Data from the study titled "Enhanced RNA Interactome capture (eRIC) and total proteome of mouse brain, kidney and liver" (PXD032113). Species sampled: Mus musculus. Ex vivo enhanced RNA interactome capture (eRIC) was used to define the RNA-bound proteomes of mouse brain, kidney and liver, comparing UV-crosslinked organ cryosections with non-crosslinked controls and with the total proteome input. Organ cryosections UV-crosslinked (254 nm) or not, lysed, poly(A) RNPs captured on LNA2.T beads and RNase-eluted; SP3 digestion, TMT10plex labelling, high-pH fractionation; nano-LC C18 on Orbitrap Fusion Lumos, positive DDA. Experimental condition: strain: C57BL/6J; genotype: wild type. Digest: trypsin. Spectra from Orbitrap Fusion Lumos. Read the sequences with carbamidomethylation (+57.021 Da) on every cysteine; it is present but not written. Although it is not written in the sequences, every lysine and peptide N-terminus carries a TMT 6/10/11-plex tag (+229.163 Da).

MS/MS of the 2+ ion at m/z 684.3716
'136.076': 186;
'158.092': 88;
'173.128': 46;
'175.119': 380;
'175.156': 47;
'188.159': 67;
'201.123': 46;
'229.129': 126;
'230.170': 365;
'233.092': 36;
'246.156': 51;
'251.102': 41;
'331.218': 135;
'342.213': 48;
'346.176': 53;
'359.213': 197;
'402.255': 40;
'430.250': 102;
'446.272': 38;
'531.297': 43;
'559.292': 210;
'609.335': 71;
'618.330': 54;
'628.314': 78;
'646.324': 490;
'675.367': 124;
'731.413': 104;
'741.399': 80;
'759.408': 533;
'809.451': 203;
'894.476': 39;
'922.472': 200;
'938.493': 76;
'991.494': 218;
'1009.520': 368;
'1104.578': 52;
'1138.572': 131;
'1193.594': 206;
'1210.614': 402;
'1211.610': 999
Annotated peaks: 759.408 is b5 | 646.324 is b4 | 175.119 is y1 | 230.170 is intact tag | 991.494 is b7-18 | 559.292 is b3 | 809.451 is y7 | 922.472 is b6 | 359.213 is b1 | 136.076 is Imm-Y | 331.218 is a1 | 229.129 is y2-17 | 675.367 is precursor-18(2+) | 731.413 is a5 | 430.250 is b2 | 158.092 is y1-17 | 741.399 is b5-18 | 628.314 is b4-18 | 938.493 is y8 | 609.335 is y5 | 618.330 is a4 | 1104.578 is b8-18 | 246.156 is y2 | 342.213 is y3-17 | 201.123 is internal SI | 173.128 is internal SI-28 | 531.297 is a3 | 251.102 is internal YS | 402.255 is a2 | 894.476 is a6 | 446.272 is y4 | 233.092 is internal YS-18
Best candidate: EAESIYSLAR
Chance of being right: 99%
Other candidates: none
PTMs: only the fixed ones; Calculated monoisotopic mass: 1366.7295 Da; Error: -0.6 ppm; Share of listed intensity explained: 66%; Backbone bonds with an ion: 8 of 9; From protein: Na(+)/H(+) exchange regulatory cofactor NHE-RF3 (Pdzk1, Q9JIL4); Protein's organism: Mus musculus; Neutral mass: 1366.729 Da; Residues whose order the peaks leave open: S7-L8